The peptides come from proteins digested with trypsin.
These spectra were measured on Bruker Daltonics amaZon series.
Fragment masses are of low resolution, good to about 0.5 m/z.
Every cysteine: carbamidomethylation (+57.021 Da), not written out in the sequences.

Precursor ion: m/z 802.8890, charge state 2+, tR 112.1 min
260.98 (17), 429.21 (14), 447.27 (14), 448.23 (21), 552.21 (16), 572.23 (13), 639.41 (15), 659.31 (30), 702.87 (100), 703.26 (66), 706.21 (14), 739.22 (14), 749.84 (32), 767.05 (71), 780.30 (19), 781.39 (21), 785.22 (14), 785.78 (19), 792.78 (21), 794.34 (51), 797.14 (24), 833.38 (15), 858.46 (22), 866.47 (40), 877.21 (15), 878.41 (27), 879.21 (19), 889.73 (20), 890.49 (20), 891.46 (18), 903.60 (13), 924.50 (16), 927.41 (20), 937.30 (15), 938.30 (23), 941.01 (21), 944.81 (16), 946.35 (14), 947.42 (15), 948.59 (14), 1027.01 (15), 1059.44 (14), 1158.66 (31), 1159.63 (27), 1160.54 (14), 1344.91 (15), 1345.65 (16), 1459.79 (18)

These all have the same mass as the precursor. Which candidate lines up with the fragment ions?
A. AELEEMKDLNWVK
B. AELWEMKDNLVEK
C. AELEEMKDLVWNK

C
How many b and y ions match? 7 for A, 2 for B and 11 for C.

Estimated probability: 99%
Ions assigned: 260.98 -> y2, 447.27 -> y3, 659.31 -> y5, 702.87 -> y11 2+, 767.05 -> y12 2+, 572.23 -> b5, 703.26 -> b6, 946.35 -> b8, 1059.44 -> b9, 1158.66 -> b10, 429.21 -> y3-H2O, 794.34 -> parent-H2O 2+, 1159.63 -> b10 M+1